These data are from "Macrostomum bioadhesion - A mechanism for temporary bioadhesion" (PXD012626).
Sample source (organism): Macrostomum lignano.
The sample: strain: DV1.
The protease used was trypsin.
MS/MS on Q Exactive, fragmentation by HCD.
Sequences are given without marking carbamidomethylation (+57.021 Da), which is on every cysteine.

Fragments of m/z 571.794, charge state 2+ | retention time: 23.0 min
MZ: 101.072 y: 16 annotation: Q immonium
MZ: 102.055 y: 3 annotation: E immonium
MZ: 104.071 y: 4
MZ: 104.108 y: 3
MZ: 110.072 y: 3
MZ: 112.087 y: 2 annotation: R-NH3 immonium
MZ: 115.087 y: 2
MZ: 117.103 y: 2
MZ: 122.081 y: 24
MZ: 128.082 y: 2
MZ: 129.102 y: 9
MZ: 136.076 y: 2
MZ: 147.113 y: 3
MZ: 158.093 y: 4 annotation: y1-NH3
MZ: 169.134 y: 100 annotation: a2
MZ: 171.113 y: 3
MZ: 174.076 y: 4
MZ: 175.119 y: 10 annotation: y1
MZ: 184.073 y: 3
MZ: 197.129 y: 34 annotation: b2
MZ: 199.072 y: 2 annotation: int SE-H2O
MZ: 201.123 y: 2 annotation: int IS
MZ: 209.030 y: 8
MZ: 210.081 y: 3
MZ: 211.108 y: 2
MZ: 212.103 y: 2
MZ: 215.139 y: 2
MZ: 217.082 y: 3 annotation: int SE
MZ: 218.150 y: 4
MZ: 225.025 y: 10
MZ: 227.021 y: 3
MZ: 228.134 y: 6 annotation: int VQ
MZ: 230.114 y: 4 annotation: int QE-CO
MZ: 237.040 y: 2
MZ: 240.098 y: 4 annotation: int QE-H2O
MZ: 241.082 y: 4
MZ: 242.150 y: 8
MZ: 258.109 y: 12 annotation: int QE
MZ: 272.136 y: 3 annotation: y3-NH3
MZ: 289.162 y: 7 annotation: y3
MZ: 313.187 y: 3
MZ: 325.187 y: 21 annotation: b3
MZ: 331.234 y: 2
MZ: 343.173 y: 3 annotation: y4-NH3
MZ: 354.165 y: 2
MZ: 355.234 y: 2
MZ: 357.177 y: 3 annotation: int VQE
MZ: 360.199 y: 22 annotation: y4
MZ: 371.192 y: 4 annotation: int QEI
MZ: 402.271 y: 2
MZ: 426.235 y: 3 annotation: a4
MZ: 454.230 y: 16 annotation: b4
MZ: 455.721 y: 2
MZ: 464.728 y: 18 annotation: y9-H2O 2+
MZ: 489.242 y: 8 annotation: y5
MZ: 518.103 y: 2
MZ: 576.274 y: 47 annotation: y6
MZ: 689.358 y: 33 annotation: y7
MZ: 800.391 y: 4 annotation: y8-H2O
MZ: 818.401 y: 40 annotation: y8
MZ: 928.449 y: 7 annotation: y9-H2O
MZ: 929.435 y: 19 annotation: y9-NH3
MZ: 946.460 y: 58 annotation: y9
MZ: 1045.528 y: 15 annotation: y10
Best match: PVQEISEAGGR (99%)
Chemical formula: C47H79N15O18
Share of listed intensity explained: 81%
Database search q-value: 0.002
Neutral mass: 1141.573 Da
Order not shown by the fragments: none